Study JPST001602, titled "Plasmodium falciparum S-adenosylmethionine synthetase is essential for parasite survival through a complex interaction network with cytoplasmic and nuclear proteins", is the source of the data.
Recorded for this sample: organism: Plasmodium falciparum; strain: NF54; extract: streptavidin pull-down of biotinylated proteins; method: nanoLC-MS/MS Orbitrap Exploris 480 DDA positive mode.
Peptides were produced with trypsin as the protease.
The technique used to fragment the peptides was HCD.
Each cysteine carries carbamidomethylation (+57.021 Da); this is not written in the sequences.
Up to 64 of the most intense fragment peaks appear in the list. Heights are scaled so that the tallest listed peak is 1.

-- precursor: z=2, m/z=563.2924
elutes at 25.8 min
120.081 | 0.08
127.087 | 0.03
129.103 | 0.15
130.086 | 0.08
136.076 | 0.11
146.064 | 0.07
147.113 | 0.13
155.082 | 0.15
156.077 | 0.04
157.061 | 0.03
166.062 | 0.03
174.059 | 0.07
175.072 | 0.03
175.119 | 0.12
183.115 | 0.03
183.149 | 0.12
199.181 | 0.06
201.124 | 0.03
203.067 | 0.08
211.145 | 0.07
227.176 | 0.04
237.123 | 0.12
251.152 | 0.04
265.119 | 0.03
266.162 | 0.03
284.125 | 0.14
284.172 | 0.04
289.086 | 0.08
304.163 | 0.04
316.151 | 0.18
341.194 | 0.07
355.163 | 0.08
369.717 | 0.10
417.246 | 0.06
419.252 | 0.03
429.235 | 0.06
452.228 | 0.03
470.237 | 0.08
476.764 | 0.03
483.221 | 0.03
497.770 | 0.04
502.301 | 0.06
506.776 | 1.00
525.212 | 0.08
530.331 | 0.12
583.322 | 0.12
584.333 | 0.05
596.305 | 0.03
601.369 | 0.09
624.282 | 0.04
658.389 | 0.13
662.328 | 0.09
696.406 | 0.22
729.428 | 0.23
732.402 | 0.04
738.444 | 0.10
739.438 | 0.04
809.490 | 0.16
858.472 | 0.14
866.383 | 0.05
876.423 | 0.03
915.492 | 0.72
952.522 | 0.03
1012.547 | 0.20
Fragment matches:
y1	147.113
y4	502.301
y5	601.369
y6++	369.717
y7++	419.252
y8	952.522
y8++	476.764
b1	174.059
b2	289.086
b4	525.212
b5	624.282
b7	866.383
y1-H2O	129.103
y1-NH3	130.086
a1	146.064
Leading candidate: (ac)-MDVHVNQLK (prob. 90%)
Modified residues: acetylation on the N-terminus
Chemical formula: C48H80N14O15S
Monoisotopic mass: 1124.5648 Da
Explained intensity: 16%
Likely interfering peptide: LPGEAQLIER (2+), giving y1 175.119, b2 211.145, y2 304.163, y3 417.246, y4 530.331, b6 596.305, y5 658.389, y6 729.428, y7 858.472, y8 915.492, y9 1012.547